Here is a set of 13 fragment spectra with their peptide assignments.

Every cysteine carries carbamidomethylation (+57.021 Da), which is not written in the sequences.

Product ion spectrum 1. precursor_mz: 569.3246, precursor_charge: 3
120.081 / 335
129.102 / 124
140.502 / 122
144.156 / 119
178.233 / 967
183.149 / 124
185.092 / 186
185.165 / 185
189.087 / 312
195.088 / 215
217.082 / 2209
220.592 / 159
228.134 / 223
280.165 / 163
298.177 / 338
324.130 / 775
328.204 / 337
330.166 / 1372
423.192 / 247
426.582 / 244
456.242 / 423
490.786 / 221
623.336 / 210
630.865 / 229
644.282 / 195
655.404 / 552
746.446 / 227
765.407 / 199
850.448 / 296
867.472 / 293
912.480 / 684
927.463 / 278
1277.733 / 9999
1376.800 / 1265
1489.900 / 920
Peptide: SEIVPSLLPDLPNRR
Conf.: 90%
PTMs: none
Mass error: -0.2 ppm
Bonds covered: 6 of 14
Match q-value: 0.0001
Assigned peaks:
ion	m/z
int. PS	185.092
a2	189.087
b2	217.082
int. PSL-H2O	280.165
int. PSL	298.177
y5^2	328.204
b3	330.166
y8^2	490.786
y5	655.404
y7-NH3	850.448
y7	867.472
y11	1277.733
y12	1376.800

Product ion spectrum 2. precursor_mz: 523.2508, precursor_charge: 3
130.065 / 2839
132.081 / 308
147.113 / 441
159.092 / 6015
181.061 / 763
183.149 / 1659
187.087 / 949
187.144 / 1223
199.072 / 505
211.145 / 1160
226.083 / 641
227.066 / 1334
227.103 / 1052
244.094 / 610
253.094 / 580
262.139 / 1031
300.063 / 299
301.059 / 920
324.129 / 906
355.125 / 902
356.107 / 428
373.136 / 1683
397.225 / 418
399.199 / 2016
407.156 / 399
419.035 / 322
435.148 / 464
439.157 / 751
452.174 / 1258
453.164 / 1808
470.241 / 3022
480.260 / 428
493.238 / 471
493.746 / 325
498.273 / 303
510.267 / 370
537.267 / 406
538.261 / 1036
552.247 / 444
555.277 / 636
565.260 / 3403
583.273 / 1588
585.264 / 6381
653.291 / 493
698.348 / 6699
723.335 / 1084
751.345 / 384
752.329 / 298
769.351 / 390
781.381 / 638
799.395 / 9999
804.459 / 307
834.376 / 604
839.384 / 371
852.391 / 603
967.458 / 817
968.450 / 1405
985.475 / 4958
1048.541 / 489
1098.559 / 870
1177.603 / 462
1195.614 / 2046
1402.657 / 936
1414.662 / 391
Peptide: QDEPLWTLDAHDK
Conf.: 99%
PTMs: none
Mass error: -0.6 ppm
Bonds covered: 11 of 12
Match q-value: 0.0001
Assigned peaks:
ion	m/z
y1	147.113
immonium W	159.092
int. PL-CO	183.149
int. PL	211.145
b2-H2O	226.083
b2-NH3	227.066
int. EP	227.103
b2	244.094
int. HD	253.094
y2	262.139
int. DAH	324.129
b3-H2O	355.125
b3-NH3	356.107
b3	373.136
int. PLW	397.225
y3	399.199
int. DAHD	439.157
b4-H2O	452.174
b4-NH3	453.164
y4	470.241
y8^2	493.238
int. PLWT	498.273
a5	555.277
b5-H2O	565.260
b5	583.273
y5	585.264
y6	698.348
b6-H2O	751.345
b6-NH3	752.329
b6	769.351
y7-H2O	781.381
y7	799.395
b7-H2O	852.391
y8-H2O	967.458
y8-NH3	968.450
y8	985.475
y9	1098.559
y10-H2O	1177.603
y10	1195.614

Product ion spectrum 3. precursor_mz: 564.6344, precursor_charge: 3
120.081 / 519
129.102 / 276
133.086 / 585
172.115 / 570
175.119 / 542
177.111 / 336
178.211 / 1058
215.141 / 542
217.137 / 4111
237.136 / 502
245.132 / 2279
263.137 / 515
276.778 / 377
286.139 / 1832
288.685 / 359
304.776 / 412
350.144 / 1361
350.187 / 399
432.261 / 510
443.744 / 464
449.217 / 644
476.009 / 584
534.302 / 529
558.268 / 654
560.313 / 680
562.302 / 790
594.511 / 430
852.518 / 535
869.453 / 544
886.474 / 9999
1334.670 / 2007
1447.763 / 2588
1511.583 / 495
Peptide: MLLPDHVPTQQVTGR
Conf.: 90%
PTMs: none
Mass error: -0.7 ppm
Bonds covered: 6 of 14
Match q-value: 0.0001
Assigned peaks:
ion	m/z
y1	175.119
a2	217.137
int. HV	237.136
b2	245.132
int. PDH	350.144
y4	432.261
y8^2	443.744
int. PDHV	449.217
y5	560.313
y8-NH3	869.453
y8	886.474
y12	1334.670
y13	1447.763

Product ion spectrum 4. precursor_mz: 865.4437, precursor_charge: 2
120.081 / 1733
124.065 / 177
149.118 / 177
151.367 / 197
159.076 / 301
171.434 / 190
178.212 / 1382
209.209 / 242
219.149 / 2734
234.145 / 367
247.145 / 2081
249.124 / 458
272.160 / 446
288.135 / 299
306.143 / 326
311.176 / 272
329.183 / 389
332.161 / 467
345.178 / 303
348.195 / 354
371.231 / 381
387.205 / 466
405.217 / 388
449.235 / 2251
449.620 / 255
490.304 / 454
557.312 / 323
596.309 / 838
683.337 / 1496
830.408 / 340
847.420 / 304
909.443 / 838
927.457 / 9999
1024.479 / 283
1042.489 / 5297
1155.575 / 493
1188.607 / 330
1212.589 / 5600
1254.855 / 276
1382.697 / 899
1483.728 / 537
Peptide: VFTGLGIDPFSFSQSK
Conf.: 99%
PTMs: none
Mass error: +0.3 ppm
Bonds covered: 12 of 15
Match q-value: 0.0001
Assigned peaks:
ion	m/z
immonium F	120.081
int. TG	159.076
a2	219.149
y2	234.145
b2	247.145
int. FT	249.124
int. TGL	272.160
int. FTG-H2O	288.135
int. FTG	306.143
int. TGLG	329.183
int. PFS	332.161
y3-NH3	345.178
b3	348.195
b4-H2O	387.205
b4	405.217
y4	449.235
b6-H2O	557.312
y5	596.309
y6	683.337
y7	830.408
y8-H2O	909.443
y8	927.457
y9-H2O	1024.479
y9	1042.489
y10	1155.575
y11	1212.589
y13	1382.697
y14	1483.728

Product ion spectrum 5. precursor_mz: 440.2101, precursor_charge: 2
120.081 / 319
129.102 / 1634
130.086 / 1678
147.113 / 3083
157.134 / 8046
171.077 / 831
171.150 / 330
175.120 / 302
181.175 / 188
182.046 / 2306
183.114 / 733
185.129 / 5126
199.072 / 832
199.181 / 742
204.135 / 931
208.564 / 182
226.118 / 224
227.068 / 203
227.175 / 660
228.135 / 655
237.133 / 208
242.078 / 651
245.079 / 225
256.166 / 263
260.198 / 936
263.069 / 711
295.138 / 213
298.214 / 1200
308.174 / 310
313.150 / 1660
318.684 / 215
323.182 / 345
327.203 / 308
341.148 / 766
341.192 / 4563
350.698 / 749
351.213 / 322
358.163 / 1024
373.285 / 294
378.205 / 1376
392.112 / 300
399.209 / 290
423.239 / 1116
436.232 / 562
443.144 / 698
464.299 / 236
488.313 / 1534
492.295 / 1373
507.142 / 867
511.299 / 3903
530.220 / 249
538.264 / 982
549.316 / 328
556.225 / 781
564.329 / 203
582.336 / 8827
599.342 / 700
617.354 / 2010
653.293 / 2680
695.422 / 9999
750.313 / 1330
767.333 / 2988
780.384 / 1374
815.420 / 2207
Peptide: DM(ox)EDIIK
Conf.: 90%
PTMs: oxidation on M2
Mass error: +0.1 ppm
Bonds covered: 5 of 6
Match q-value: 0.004
Assigned peaks:
ion	m/z
y1-H2O	129.102
y1-NH3	130.086
y1	147.113
b2-CH4SO	199.072
y2	260.198
b2	263.069
y3	373.285
b3	392.112
b4-CH4SO	443.144
y4	488.313
b4	507.142
b5-CH4SO	556.225
y5-H2O	599.342
y5	617.354

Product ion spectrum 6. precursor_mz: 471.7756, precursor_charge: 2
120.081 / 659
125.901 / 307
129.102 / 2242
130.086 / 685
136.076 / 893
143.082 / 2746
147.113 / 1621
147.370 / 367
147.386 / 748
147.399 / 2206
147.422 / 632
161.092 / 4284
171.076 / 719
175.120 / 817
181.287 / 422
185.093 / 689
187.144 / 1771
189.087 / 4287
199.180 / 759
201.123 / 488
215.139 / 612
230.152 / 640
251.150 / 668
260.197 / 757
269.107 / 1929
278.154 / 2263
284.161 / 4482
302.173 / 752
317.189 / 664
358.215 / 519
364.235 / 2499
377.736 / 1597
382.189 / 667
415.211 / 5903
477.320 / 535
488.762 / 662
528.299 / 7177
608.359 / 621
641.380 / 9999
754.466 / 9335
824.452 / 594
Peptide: STLLIHMK
Conf.: 99%
PTMs: none
Mass error: -0.2 ppm
Bonds covered: 6 of 7
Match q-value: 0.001
Assigned peaks:
ion	m/z
y1-H2O	129.102
y1-NH3	130.086
y1	147.113
a2	161.092
b2-H2O	171.076
int. TL-CO	187.144
b2	189.087
int. TL	215.139
int. IH	251.150
int. HM	269.107
y2	278.154
b3-H2O	284.161
b3	302.173
int. LIH	364.235
y6^2	377.736
int. IHM	382.189
y3	415.211
int. LLIH	477.320
y4	528.299
y5	641.380
y6	754.466

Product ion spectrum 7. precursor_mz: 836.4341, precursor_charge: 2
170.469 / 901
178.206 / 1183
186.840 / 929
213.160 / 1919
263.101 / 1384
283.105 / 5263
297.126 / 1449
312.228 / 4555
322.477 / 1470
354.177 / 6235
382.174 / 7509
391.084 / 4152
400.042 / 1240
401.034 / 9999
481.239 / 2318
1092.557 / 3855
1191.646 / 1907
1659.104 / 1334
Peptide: (pyro)-QNGVVVGSDIAELLM(ox)K
Conf.: 90%
PTMs: cyclisation to pyroglutamate on the N-terminus and oxidation on M15
Mass error: -0.8 ppm
Bonds covered: 4 of 15
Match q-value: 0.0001
Assigned peaks:
ion	m/z
b3	283.105
a4	354.177
b4	382.174
b5	481.239
y10	1092.557
y11	1191.646

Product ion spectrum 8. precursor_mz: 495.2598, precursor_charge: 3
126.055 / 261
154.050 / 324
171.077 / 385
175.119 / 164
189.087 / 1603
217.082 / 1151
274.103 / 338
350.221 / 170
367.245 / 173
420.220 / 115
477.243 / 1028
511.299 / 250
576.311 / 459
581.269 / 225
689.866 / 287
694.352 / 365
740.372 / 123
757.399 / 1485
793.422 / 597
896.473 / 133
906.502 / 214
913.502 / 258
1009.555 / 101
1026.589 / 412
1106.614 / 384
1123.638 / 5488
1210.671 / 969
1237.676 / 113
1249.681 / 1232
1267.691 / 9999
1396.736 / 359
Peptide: SEGSPLRPPGPFSR
Conf.: 99%
PTMs: none
Mass error: -0.2 ppm
Bonds covered: 8 of 13
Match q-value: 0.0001
Assigned peaks:
ion	m/z
y1	175.119
a2	189.087
b2	217.082
b3	274.103
int. PLR	367.245
y13-H2O^2	689.866
y7-NH3	740.372
y7	757.399
y8-NH3	896.473
y8	913.502
y9-NH3	1009.555
y9	1026.589
y10-NH3	1106.614
y10	1123.638
y11	1210.671
y12-H2O	1249.681
y12	1267.691
y13	1396.736

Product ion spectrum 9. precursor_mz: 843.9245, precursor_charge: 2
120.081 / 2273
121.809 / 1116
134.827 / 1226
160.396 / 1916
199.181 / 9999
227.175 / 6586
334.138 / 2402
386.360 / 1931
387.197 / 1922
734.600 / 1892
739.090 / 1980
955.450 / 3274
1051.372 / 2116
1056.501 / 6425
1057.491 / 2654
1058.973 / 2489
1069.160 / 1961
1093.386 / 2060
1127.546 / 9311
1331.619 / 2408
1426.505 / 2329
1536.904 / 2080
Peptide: LIEGFATGSCVLEYK
Conf.: 90%
PTMs: only the fixed ones
Mass error: +0.6 ppm
Bonds covered: 5 of 14
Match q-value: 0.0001
Assigned peaks:
ion	m/z
immonium F	120.081
a2	199.181
b2	227.175
int. EGF	334.138
y8	955.450
y9	1056.501
y10	1127.546
y12	1331.619

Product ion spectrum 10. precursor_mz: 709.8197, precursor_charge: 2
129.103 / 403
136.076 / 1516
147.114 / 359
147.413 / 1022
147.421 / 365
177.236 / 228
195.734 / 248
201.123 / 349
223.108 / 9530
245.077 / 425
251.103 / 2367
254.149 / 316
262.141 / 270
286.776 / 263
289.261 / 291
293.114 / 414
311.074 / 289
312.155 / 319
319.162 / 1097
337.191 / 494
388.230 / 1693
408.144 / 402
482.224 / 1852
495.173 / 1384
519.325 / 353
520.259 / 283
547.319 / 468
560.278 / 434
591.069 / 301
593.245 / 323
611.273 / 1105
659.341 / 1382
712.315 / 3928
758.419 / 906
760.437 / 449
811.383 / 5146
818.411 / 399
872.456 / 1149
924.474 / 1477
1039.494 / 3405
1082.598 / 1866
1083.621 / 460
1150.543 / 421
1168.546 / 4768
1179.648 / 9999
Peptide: SYEDIVTEYGDK
Conf.: 99%
PTMs: none
Mass error: -0.0 ppm
Bonds covered: 10 of 11
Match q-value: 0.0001
Assigned peaks:
ion	m/z
y1-H2O	129.103
immonium Y	136.076
y1	147.114
int. VT	201.123
a2	223.108
int. ED	245.077
b2	251.103
y2	262.141
int. YE	293.114
y3	319.162
int. YED	408.144
y4	482.224
b4	495.173
y9^2	520.259
y5-H2O	593.245
y5	611.273
y6	712.315
y7	811.383
y8	924.474
y9	1039.494
y10-H2O	1150.543
y10	1168.546

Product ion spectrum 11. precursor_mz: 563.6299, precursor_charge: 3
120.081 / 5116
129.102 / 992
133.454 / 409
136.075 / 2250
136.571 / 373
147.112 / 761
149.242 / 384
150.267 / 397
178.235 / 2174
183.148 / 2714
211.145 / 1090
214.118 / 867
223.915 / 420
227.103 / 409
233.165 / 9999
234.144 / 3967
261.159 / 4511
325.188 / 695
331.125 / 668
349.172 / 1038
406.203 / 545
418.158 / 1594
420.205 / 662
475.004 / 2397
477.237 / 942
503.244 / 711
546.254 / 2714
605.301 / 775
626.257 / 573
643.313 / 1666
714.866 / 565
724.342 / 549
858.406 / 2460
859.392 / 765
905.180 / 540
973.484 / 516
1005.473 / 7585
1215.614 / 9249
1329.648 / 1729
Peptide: FIVNPIFSQHTNGSK
Conf.: 99%
PTMs: none
Mass error: -0.2 ppm
Bonds covered: 8 of 14
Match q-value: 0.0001
Assigned peaks:
ion	m/z
immonium F	120.081
y1-H2O	129.102
y1	147.112
int. PI-CO	183.148
int. PI	211.145
int. VN	214.118
a2	233.165
y2	234.144
b2	261.159
int. NPI	325.188
y9^2	503.244
y6	643.313
y13^2	714.866
y8	858.406
y9	1005.473
y11	1215.614
y12	1329.648

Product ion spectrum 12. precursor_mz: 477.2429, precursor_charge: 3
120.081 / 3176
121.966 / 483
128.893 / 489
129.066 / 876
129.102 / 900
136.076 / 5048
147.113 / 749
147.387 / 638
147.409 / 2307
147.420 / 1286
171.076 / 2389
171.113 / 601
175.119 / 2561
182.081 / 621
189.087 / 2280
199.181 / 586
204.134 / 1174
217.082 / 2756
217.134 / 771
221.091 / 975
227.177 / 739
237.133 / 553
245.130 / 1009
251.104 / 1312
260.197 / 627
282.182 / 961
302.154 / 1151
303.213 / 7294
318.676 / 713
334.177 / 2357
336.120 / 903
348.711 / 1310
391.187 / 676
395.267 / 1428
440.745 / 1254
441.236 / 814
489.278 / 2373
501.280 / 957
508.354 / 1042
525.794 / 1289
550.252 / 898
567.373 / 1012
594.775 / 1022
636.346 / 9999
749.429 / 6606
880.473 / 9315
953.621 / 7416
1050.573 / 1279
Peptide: TDYGIMIFADKR
Conf.: 99%
PTMs: none
Mass error: -0.2 ppm
Bonds covered: 8 of 11
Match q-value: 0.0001
Assigned peaks:
ion	m/z
immonium F	120.081
immonium Y	136.076
int. GI	171.113
y1	175.119
a2	189.087
b2	217.082
int. YG	221.091
int. IM	245.130
int. GIM	302.154
y2	303.213
y5^2	318.676
int. YGI	334.177
int. DYG	336.120
y7^2	440.745
y4	489.278
y9^2	525.794
b5	550.252
y5	636.346
y6	749.429
y7	880.473
y9	1050.573

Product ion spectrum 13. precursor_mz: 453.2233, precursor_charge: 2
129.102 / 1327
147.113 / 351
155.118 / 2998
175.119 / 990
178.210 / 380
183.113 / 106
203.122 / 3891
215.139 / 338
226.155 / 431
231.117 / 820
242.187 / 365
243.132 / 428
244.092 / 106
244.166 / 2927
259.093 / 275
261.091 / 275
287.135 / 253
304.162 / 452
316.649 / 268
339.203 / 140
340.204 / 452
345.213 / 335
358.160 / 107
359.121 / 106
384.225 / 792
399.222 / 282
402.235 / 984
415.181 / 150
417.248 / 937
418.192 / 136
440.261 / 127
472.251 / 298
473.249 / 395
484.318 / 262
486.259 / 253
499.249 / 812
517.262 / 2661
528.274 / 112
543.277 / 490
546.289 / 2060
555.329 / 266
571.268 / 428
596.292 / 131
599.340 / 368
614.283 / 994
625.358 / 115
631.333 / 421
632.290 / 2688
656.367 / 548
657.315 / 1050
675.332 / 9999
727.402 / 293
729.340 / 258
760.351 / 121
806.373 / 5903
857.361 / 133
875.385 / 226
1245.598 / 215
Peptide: VMEEIER
Conf.: 99%
PTMs: none
Mass error: -0.4 ppm
Bonds covered: 6 of 6
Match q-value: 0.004
Assigned peaks:
ion	m/z
y1	175.119
a2	203.122
int. EI-CO	215.139
b2	231.117
int. EI	243.132
int. EE	259.093
int. ME	261.091
y2-NH3	287.135
y2	304.162
y3	417.248
y4-H2O	528.274
y4	546.289
y5-H2O	657.315
y5	675.332
y6	806.373

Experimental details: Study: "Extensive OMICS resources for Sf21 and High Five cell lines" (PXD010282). Organisms in this study: Spodoptera frugiperda and Trichoplusia ni. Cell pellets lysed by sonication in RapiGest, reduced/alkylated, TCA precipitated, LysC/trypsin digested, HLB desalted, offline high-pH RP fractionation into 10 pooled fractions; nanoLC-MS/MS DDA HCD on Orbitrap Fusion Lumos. Protease for the digest: trypsin. Note that fragments of known charge are reported as if singly charged.